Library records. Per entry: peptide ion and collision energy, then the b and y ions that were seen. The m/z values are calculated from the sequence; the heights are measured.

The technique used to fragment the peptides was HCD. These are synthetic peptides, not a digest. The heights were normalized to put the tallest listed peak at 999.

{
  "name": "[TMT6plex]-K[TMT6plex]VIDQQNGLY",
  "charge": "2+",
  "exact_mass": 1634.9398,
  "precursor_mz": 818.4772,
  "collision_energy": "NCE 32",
  "mz": [182.081,295.165,521.837,585.866,587.428,594.288,642.887,671.398,686.497,727.940,799.581,914.608,1042.666,1170.725,1284.768,1341.789],
  "I": [30,20,110,290,90,10,400,999,60,320,70,270,110,90,40,40],
  "ann": ["y1","y2","b5²⁺","b6²⁺","b1","y5","b7²⁺","b8²⁺","b2","b9²⁺","b3","b4","b5","b6","b7","b8"]
}

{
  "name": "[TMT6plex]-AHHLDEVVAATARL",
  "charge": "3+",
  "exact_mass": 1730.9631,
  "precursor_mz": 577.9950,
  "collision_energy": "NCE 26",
  "mz": [288.166,288.203,301.207,344.708,359.240,402.222,438.266,460.288,466.743,516.277,531.325,565.811,575.325,579.330,601.330,602.362,636.849,647.859,688.409,701.430,800.499,929.541,1044.568,1157.652],
  "I": [380,20,10,310,30,460,200,100,789,999,270,440,170,190,250,559,70,90,20,529,120,90,210,30],
  "ann": ["b3²⁺","y2","b1","b4²⁺","y3","b5²⁺","b2","y4","b6²⁺","b7²⁺","y5","b8²⁺","b3","y11²⁺","b9²⁺","y6","b10²⁺","y12²⁺","b4","y7","y8","y9","y10","y11"]
}

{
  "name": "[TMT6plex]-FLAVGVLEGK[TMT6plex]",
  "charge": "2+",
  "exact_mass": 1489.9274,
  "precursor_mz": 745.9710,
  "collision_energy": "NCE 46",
  "mz": [376.276,377.239,433.297,490.323,561.360,562.340,660.428,675.424,717.450,774.492,816.518,831.514,929.602,930.582,1001.619,1114.703],
  "I": [120,999,350,739,679,240,180,150,320,30,80,110,20,40,30,10],
  "ann": ["y1","b1","y2","b2","b3","y3","b4","y4","b5","y5","b6","y6","b7","y7","y8","y9"]
}

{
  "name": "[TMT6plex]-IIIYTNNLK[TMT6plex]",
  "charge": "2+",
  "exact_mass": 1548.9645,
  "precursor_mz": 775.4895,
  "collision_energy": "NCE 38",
  "mz": [343.254,376.276,456.338,489.360,569.422,603.403,717.446,732.486,818.493,833.533,947.576,981.557,1061.619,1094.641,1174.703,1207.725],
  "I": [999,450,799,150,440,130,130,160,180,60,40,220,60,130,30,100],
  "ann": ["b1","y1","b2","y2","b3","y3","y4","b4","y5","b5","b6","y6","b7","y7","b8","y8"]
}

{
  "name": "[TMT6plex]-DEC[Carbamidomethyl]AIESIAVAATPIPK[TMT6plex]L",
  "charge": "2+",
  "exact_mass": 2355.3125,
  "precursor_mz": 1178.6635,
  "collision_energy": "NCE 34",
  "mz": [345.197,474.240,586.413,634.270,705.307,796.549,818.392,897.597,947.434,968.634,1034.466,1039.671,1147.550,1209.777,1218.587,1317.656,1388.693,1459.730,1560.778],
  "I": [90,50,999,80,200,290,120,100,160,90,210,120,130,80,220,210,120,40,60],
  "ann": ["b1","b2","y3","b3","b4","y5","b5","y6","b6","y7","b7","y8","b8","y10","b9","b10","b11","b12","b13"]
}

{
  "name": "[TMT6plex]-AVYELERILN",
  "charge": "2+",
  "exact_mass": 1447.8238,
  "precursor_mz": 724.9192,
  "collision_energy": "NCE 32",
  "mz": [301.207,400.276,515.330,545.808,563.339,602.350,658.892,692.382,757.457,805.466,886.499,934.508,1049.563,1148.631],
  "I": [340,280,170,519,150,360,999,599,160,280,120,360,400,370],
  "ann": ["b1","b2","y4","b7²⁺","b3","b8²⁺","b9²⁺","b4","y6","b5","y7","b6","y8","y9"]
}

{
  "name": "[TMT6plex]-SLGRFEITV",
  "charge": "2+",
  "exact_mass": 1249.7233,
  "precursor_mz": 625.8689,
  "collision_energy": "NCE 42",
  "mz": [118.086,219.134,317.202,322.208,395.742,430.286,460.264,487.308,516.806,567.329,643.409,821.452,919.520,934.536],
  "I": [94,421,312,406,78,250,999,172,125,140,16,62,94,78],
  "ann": ["y1","y2","b1","b4²⁺","b5²⁺","b2","b6²⁺","b3","b7²⁺","b8²⁺","b4","y7","b6","y8"]
}

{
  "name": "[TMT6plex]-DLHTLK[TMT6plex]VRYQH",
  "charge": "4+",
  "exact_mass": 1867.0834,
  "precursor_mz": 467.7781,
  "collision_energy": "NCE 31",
  "mz": [156.077,284.135,298.174,345.197,348.698,389.581,405.240,425.257,458.281,470.944,474.638,508.638,528.992,530.317,571.679,586.859,595.340,637.383,702.368,705.912],
  "I": [659,10,260,719,150,30,10,140,450,110,80,420,70,140,999,290,60,709,30,20],
  "ann": ["y1","y2","b3²⁺","b1","b4²⁺","b6³⁺","b5²⁺","y8³⁺","b2","y9³⁺","b8³⁺","y10³⁺","b9³⁺","y6²⁺","b10³⁺","y7²⁺","b3","y8²⁺","y5","y9²⁺"]
}

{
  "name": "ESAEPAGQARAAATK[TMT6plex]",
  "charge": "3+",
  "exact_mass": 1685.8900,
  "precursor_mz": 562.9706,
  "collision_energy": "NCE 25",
  "mz": [217.082,288.119,376.276,417.162,423.772,459.290,477.323,523.319,548.361,551.830,587.349,635.875,700.396,735.915,779.431],
  "I": [30,40,10,60,10,30,20,20,20,90,60,999,70,90,10],
  "ann": ["b2","b3","y1","b4","y6²⁺","y7²⁺","y2","y8²⁺","y3","y9²⁺","y10²⁺","y11²⁺","y12²⁺","y13²⁺","y14²⁺"]
}

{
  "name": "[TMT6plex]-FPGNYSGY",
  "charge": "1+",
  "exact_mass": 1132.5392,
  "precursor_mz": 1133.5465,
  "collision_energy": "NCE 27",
  "mz": [377.239,474.291,531.313,645.356,757.315,808.419,895.451,952.473],
  "I": [450,20,50,150,999,190,160,90],
  "ann": ["b1","b2","b3","b4","y7","b5","b6","b7"]
}

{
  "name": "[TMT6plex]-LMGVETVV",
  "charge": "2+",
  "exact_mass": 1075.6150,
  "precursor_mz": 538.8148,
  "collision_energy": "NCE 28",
  "mz": [118.086,217.155,318.202,343.254,474.295,531.316,630.385,759.427,860.475,959.543],
  "I": [74,181,11,32,53,202,627,691,999,128],
  "ann": ["y1","y2","y3","b1","b2","b3","b4","b5","b6","b7"]
}